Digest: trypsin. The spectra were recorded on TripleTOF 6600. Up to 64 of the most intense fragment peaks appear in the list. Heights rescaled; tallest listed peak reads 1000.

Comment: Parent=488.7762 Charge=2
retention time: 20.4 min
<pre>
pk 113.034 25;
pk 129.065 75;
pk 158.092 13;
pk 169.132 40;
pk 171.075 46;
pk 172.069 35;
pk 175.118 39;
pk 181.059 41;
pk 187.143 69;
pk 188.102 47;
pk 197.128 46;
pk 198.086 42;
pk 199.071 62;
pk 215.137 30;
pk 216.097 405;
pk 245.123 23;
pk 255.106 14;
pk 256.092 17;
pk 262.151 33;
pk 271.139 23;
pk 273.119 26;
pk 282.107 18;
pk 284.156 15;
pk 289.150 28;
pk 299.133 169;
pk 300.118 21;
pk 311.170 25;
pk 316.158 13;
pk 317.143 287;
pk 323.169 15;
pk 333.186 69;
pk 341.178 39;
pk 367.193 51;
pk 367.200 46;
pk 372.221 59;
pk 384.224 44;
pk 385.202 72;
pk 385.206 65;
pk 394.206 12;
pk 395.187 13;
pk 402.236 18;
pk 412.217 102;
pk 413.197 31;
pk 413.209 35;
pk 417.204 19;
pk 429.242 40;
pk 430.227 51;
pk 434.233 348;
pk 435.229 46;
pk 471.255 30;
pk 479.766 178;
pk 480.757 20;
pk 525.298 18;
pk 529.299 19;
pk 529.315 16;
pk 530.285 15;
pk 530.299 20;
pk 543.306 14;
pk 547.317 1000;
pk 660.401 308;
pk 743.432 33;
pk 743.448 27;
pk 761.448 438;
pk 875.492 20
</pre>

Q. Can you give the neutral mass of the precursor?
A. It comes to 975.538 Da, via (m/z − 1.00728) × 2.

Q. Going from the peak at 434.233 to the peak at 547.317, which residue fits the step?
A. The separation is 113.084, consistent with leucine or isoleucine (L/I) at residue mass 113.084.

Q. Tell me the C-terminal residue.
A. It is arginine (R).

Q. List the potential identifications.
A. TNTIITASR [very high, 99%]

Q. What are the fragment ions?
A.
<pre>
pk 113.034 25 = ?;
pk 129.065 75 = ?;
pk 158.092 13 = y(1)-NH3+;
pk 169.132 40 = ?;
pk 171.075 46 = ?;
pk 172.069 35 = ?;
pk 175.118 39 = y(1)+;
pk 181.059 41 = ?;
pk 187.143 69 = internal-TI-CO;
pk 188.102 47 = a(2)+;
pk 197.128 46 = internal-TI-H2O;
pk 198.086 42 = b(2)-H2O+;
pk 199.071 62 = b(2)-NH3+;
pk 215.137 30 = internal-TI;
pk 216.097 405 = b(2)+;
pk 245.123 23 = y(2)-NH3+;
pk 255.106 14 = ?;
pk 256.092 17 = ?;
pk 262.151 33 = y(2)+;
pk 271.139 23 = ?;
pk 273.119 26 = ?;
pk 282.107 18 = ?;
pk 284.156 15 = ?;
pk 289.150 28 = a(3)+;
pk 299.133 169 = b(3)-H2O+;
pk 300.118 21 = b(3)-NH3+;
pk 311.170 25 = ?;
pk 316.158 13 = y(3)-NH3+;
pk 317.143 287 = b(3)+;
pk 323.169 15 = ?;
pk 333.186 69 = y(3)+;
pk 341.178 39 = ?;
pk 367.193 51 = ?;
pk 367.200 46 = ?;
pk 372.221 59 = y(7)-H2O++;
pk 384.224 44 = ?;
pk 385.202 72 = ?;
pk 385.206 65 = ?;
pk 394.206 12 = ?;
pk 395.187 13 = ?;
pk 402.236 18 = a(4)+;
pk 412.217 102 = b(4)-H2O+;
pk 413.197 31 = b(4)-NH3+;
pk 413.209 35 = ?;
pk 417.204 19 = y(4)-NH3+;
pk 429.242 40 = y(8)-H2O++;
pk 430.227 51 = b(4)+;
pk 434.233 348 = y(4)+;
pk 435.229 46 = ?;
pk 471.255 30 = ?;
pk 479.766 178 = p-H2O++;
pk 480.757 20 = ?;
pk 525.298 18 = b(5)-H2O+;
pk 529.299 19 = ?;
pk 529.315 16 = ?;
pk 530.285 15 = y(5)-NH3+;
pk 530.299 20 = ?;
pk 543.306 14 = b(5)+;
pk 547.317 1000 = y(5)+;
pk 660.401 308 = y(6)+;
pk 743.432 33 = y(7)-H2O+;
pk 743.448 27 = ?;
pk 761.448 438 = y(7)+;
pk 875.492 20 = y(8)+
</pre>

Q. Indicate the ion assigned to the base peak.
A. The peak at m/z 547.317 belongs to y(5)+, i.e. the last 5 residues (ITASR), charge 1+.

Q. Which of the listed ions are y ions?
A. y1, y2, y3, y4, y5, y6, y7 and y8.

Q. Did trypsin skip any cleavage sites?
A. Count: 0.

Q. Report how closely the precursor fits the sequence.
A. The theoretical value, m/z 488.7747, yields a relative error of +3.0 ppm.